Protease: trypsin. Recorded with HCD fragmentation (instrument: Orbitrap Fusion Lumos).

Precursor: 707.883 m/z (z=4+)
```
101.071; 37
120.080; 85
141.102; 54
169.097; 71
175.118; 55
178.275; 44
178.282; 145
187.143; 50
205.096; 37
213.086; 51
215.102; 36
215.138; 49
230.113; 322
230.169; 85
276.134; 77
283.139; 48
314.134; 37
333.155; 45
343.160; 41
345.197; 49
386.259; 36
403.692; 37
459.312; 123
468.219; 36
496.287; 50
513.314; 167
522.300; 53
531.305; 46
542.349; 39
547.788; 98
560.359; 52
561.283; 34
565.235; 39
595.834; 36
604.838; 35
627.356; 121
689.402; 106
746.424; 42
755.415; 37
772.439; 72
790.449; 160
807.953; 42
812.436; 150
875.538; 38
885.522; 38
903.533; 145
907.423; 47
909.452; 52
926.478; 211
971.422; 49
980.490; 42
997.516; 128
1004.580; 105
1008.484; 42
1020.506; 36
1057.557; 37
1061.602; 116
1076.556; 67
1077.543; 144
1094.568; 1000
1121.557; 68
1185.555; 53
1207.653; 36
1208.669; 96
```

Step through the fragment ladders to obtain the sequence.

A precursor at m/z 707.883 with charge 4+ means a neutral mass of 2827.503 Da.

With water plus a proton (19.018) as the starting point, the y ladder from the C-terminus reads:
y1 175.118: +156.100 = R
y(n) 513.314: +338.196 = an open gap
y(n) 627.356: +114.042 = N
y(n) 755.415: +128.059 = Q
y(n) 812.436: +57.021 = G
y(n) 926.478: +114.042 = N
y(n) 997.516: +71.038 = A
y(n) 1094.568: +97.052 = P
y(n) 1207.653: +113.085 = L/I
Step from the last y ion to MH+: 1620.86 = an open gap

We read the b series from the N-terminus, starting from a proton (1.007):
b2 459.312: +458.305 = possibly K(+229.16) + T (order not shown)
b3 560.359: +101.047 = T
b4 689.402: +129.043 = E
b5 790.449: +101.047 = T
b6 903.533: +113.084 = L/I
b7 1004.580: +101.047 = T
b8 1061.602: +57.022 = G
b9 1208.669: +147.067 = F

Between the cleavages of b 1208.669 and y 1207.653, by the precursor mass: 413.20 = an open gap

These steps get as far as [458.305]TETLTGF[413.20]LPANGQN[338.196]R, leaving the gaps open. L is written for L/I.

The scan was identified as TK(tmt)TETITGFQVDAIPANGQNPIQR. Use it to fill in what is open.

- TK(tmt): calculated 458.306, observed 458.305
- QVDA: calculated 413.191, observed 413.20
- PIQ: calculated 338.195, observed 338.196
The peptide's calculated mass is 2827.503 Da.

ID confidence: strong
Explained peaks: 1094.568 -> y10 | 926.478 -> y8 | 513.314 -> y4 | 790.449 -> b5 | 812.436 -> y7 | 903.533 -> b6 | 1077.543 -> y10-NH3 | 997.516 -> y9 | 459.312 -> b2 | 627.356 -> y5 | 1061.602 -> b8 | 689.402 -> b4 | 1004.580 -> b7 | 547.788 -> y10++ | 1208.669 -> b9 | 120.080 -> F immonium | 230.169 -> tag ion | 276.134 -> int. FQ | 772.439 -> b5-H2O | 169.097 -> int. PA | 175.118 -> y1 | 141.102 -> int. PA-CO | 522.300 -> b8-H2O++ | 560.359 -> b3 | 909.452 -> y8-NH3 | 187.143 -> int. TI-CO | 496.287 -> y4-NH3 | 215.138 -> int. TI | 283.139 -> int. PAN | 531.305 -> b8++ | 333.155 -> int. GFQ | 980.490 -> y9-NH3 | 343.160 -> int. QVD | 542.349 -> b3-H2O | 875.538 -> a6 | 885.522 -> b6-H2O | 755.415 -> y6 | 101.071 -> Q immonium | 205.096 -> int. GF | 595.834 -> b9-H2O++ | 215.102 -> int. VD | 468.219 -> int. PANGQ | 1207.653 -> y11 | 604.838 -> b9++